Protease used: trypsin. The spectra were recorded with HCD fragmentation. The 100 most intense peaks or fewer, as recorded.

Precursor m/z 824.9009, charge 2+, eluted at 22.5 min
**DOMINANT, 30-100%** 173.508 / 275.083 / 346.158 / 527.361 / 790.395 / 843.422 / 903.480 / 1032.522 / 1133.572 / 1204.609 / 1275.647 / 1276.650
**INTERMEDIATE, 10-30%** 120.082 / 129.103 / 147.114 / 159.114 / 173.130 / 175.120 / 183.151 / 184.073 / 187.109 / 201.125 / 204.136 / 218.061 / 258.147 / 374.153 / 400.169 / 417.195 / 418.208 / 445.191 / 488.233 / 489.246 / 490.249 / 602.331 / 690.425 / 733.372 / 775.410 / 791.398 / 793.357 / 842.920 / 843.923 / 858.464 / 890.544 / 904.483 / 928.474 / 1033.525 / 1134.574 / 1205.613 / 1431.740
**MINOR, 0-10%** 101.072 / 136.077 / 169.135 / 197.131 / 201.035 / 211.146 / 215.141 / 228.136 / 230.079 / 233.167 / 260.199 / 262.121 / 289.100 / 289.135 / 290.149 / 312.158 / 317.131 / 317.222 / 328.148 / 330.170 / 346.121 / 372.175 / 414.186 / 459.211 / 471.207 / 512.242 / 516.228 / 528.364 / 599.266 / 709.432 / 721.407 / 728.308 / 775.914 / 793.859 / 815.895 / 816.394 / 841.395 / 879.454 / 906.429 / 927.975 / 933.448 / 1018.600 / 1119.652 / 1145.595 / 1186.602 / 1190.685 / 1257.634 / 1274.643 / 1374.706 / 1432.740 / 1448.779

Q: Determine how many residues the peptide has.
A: 17 residues.

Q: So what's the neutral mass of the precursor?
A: The value is 1647.787 Da, the product of (m/z − 1.00728) and 2.

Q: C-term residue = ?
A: Arginine, R.

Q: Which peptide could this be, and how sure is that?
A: GC(cam)GVAATELGMLAGADR
Confidence: 99%
Alternative assignments: none

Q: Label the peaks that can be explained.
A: 175.120: y1 | 218.061: b2 | 228.136: int GVA | 275.083: b3 | 290.149: y2 | 317.131: int C(cam)GV | 346.158: a4 | 374.153: b4 | 417.195: a5 | 418.208: y4 | 445.191: b5 | 488.233: a6 | 489.246: y5 | 516.228: b6 | 599.266: b7-H2O | 602.331: y6 | 728.308: b8-H2O | 733.372: y7 | 790.395: y8 | 791.398: y8 isotope | 815.895: precursor-H2O^2 | 816.394: precursor-H2O^2 isotope | 841.395: b9-H2O | 903.480: y9 | 904.483: y9 isotope | 1032.522: y10 | 1033.525: y10 isotope | 1133.572: y11 | 1134.574: y11 isotope | 1186.602: y12-H2O | 1204.609: y12 | 1205.613: y12 isotope | 1257.634: y13-H2O | 1275.647: y13 | 1276.650: y13 isotope | 1374.706: y14 | 1431.740: y15 | 1432.740: y15 isotope

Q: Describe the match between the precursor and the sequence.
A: The calculated m/z equals 824.8927; accordingly, the error equals +9.9 ppm.

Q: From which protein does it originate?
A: 2-isopropylmalate synthase 2, mitochondrial (LEU9, Q12166), residues 280 to 296; number of other genes with the same peptide: 1.

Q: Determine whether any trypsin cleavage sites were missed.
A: It has none.

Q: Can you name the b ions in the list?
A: b2, b3, b4, b5 and b6.